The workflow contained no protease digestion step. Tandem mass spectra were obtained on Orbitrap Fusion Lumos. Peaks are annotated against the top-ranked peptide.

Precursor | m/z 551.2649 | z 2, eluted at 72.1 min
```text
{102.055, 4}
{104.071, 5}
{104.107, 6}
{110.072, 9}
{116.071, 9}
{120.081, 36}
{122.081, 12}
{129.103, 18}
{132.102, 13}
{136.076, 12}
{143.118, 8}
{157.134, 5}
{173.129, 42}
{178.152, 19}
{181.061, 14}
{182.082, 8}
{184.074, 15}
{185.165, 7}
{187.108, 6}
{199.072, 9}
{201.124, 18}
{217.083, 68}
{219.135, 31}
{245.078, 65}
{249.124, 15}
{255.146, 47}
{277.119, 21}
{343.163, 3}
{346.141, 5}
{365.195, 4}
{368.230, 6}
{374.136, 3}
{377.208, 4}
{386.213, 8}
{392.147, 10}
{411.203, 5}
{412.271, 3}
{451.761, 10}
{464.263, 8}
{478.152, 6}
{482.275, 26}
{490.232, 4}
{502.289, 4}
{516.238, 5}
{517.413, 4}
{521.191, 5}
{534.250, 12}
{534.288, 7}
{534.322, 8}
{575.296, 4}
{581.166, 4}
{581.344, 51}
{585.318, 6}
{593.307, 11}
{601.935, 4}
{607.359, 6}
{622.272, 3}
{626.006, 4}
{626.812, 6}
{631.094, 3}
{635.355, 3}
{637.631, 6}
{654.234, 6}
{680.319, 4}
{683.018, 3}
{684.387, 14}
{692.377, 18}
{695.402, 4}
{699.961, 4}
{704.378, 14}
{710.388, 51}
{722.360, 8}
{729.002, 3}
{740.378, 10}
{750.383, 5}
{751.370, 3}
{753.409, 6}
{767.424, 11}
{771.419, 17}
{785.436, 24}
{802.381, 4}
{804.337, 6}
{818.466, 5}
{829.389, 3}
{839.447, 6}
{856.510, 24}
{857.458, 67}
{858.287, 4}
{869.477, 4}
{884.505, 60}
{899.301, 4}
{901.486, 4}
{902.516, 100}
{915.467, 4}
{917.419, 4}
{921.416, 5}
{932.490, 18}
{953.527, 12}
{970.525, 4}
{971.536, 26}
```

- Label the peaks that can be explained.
  255.146,y2
368.230,y3
482.275,y4
581.344,y5
710.388,y6
857.458,y7
245.078,b2
392.147,b3
521.191,b4
464.263,y4-H2O
692.377,y6-H2O
839.447,y7-H2O
374.136,b3-H2O
217.083,a2
343.163,internal EVN
365.195,internal NIH
490.232,internal FEVN
102.055,immonium E
110.072,immonium H
120.081,immonium F

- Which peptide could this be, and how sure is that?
    DEFEVNIHV (prob. 0.99)

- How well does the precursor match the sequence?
  The deviation from the calculated m/z of 551.2642 is +1.3 ppm.

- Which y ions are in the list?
  y2, y3, y4, y5, y6 and y7.

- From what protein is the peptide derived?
  Vigilin (HDLBP, Q00341), residues 1000 to 1008.

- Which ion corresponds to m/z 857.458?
  Peak at m/z 857.458, assigned y7: the last 7 residues (FEVNIHV), charge 1+.